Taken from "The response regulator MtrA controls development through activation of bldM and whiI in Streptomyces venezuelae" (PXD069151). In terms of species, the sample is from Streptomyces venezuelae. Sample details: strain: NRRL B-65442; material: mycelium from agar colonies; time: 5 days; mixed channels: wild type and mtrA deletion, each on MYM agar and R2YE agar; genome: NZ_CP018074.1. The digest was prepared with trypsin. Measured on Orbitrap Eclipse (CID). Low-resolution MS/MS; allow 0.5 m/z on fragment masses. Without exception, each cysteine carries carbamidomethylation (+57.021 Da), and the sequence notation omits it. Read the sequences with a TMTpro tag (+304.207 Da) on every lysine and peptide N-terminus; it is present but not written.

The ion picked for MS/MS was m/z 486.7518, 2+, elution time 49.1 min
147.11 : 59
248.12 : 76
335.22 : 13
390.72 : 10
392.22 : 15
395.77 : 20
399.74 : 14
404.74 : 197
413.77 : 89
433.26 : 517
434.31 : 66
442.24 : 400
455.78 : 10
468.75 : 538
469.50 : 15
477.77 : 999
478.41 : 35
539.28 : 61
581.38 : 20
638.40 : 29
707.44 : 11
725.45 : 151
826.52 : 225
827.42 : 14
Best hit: EFGSTGA 0.99
Elemental formula: C36[13C]7H66N8[15N]2O15
Precursor mass error: +0.6 ppm
Bonds covered: 5 of 6
Ions assigned:
mz,ion
147.11,y2
248.12,y3
434.31,b1
477.77,precursor-H2O++
539.28,y6
581.38,b2
638.40,b3
707.44,b4-H2O
725.45,b4
826.52,b5
827.42,b5 13C